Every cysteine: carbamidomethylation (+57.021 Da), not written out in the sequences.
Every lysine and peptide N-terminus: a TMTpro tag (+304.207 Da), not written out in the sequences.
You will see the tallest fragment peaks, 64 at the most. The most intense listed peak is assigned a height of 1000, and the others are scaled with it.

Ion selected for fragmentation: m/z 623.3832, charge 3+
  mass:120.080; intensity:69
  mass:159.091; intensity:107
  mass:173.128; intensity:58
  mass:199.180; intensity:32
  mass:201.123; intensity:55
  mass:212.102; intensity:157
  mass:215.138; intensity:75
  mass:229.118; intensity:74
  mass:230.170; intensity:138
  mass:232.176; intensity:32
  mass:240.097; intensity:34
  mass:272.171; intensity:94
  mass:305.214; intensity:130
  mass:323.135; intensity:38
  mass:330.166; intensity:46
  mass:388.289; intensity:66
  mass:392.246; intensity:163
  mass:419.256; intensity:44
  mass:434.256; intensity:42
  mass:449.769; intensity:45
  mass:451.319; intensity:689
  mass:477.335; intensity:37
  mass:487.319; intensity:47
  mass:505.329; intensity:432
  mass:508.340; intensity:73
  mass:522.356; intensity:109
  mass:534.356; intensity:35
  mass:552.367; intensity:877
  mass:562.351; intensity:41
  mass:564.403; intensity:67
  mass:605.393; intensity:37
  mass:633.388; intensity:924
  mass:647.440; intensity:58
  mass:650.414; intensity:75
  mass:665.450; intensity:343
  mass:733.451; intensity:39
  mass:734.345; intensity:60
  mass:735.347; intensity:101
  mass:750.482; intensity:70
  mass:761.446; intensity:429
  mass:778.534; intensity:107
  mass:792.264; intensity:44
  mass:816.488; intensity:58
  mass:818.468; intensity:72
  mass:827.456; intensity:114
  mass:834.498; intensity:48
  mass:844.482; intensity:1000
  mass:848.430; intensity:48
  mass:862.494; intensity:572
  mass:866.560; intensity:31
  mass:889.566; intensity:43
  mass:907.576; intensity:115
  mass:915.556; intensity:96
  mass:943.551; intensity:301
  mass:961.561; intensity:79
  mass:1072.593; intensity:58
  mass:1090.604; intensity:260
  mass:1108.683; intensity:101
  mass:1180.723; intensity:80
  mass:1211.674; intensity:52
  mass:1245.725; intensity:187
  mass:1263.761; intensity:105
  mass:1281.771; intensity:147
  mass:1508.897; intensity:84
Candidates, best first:
* SLQQTVELLTK - almost certain
Molecular formula: C71[13C]14H148N16[15N]4O25; Calculated mass: 1867.1276 Da; Precursor error: +0.1 ppm; Explained intensity: 72%; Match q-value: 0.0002; Precursor neutral mass: 1867.128 Da
Interpreted peaks: b(5)-18 (844.482), b(3) (633.388), y(2) (552.367), y(1) (451.319), b(5) (862.494), b(2) (505.329), b(4) (761.446), y(3) (665.450), b(6)-18 (943.551), b(7) (1090.604), b(1) (392.246), cleaved tag (305.214), y(5) (907.576), y(4) (778.534), b(6) (961.561), int(LT) (215.138), int(VE) (229.118), int(TV-28) (173.128), y(3)-18 (647.440), b(7)-18 (1072.593), int(TV) (201.123), a(5) (834.498), b(2)-18 (487.319), int(TVE) (330.166), y(5)-18 (889.566), a(4) (733.451), a(3) (605.393), a(2) (477.335), y(2)-18 (534.356)

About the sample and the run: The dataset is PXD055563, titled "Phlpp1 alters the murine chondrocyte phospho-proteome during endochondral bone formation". The material is from Mus musculus. Conditions of this sample: material: chondrocytes; extract: total protein (unenriched); fraction: 03. Protease for the digest: trypsin. Mass spectrometer used: Orbitrap Fusion Lumos.